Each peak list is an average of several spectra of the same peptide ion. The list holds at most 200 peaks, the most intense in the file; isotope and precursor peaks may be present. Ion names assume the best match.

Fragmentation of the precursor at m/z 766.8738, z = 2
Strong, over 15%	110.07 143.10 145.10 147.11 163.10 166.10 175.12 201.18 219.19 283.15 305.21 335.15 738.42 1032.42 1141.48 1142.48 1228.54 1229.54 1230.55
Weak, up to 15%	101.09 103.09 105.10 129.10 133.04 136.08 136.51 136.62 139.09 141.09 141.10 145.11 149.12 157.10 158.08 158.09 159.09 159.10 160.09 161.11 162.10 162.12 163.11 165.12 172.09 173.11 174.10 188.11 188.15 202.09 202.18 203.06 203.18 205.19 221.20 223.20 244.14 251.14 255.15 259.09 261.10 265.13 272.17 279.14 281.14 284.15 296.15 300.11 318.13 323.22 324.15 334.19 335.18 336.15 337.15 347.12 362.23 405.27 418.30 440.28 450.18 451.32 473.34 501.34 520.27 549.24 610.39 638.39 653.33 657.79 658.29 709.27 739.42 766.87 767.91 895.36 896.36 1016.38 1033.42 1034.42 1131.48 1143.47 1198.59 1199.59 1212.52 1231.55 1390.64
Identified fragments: 110.07 [Imm-H]; 133.04 [Imm-C(cam)]; 158.09 [y1-17]; 159.09 [Imm-W]; 175.12 [y1]; 305.21 [whole tag]; 318.13 [y2-17]; 335.15 [y2]; 336.15 [y2 M+1]; 450.18 [y3]; 473.34 [a2]; 501.34 [b2]; 549.24 [y4]; 610.39 [a3]; 638.39 [b3]; 709.27 [y5]; 766.87 [precursor^2]; 895.36 [y6]; 896.36 [y6 M+1]; 1032.42 [y7]; 1033.42 [y7 M+1]; 1034.42 [y7 M+2]; 1131.48 [y8]; 1198.59 [b7]; 1199.59 [b7 M+1]
Best hit: (+304.21)-PVHWC(+57.02)VDC(+57.02)R [0.99]
Modified residues: an iTRAQ 8-plex tag on the N-terminus, carbamidomethylation on C5 and carbamidomethylation on C8
Calculated mass: 1531.7331 Da
Explained intensity: 31%
Source protein: Isoleucine--tRNA ligase (ileS, P00956)
Organism: Escherichia coli

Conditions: The sample was prepared from Escherichia coli. Ion dissociation was performed by HCD.